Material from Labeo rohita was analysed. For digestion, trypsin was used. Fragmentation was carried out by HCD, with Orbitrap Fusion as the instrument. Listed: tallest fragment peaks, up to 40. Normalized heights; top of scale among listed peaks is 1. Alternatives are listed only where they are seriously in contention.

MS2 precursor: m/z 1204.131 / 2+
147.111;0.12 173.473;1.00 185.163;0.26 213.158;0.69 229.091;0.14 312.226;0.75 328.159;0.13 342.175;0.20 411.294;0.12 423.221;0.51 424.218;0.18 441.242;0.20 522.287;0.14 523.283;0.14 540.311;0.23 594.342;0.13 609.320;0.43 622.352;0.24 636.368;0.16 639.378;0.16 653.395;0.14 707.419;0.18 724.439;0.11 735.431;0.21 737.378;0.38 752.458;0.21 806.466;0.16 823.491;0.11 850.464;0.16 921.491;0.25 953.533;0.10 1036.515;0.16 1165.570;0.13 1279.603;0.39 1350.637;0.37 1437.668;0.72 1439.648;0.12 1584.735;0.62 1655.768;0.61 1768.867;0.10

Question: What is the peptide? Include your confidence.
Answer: VLVVNNLAFSANEDALQSVFEK - 0.99

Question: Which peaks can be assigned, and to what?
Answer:
mz,ion
312.226,b3
1437.668,y13
213.158,b2
1584.735,y14
1655.768,y15
423.221,y3
609.320,y5
1279.603,y11
737.378,y6
1350.637,y12
185.163,a2
921.491,y8
622.352,b6-NH3
735.431,b7-NH3
752.458,b7
342.175,internal NNL
441.242,internal VNNL
850.464,y7
806.466,b8-NH3
639.378,b6
1036.515,y9
522.287,y4
229.091,internal NN
328.159,internal VNN
1165.570,y10
411.294,b4
147.111,y1
823.491,b8
1768.867,y16
953.533,b9-NH3

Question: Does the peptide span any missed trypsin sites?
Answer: It has none.

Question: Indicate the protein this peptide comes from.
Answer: Nucleolin-like isoform X5 (ROHU_005869, A0A498N1E8), residues 488 to 509 (other genes whose proteins hold it: 2).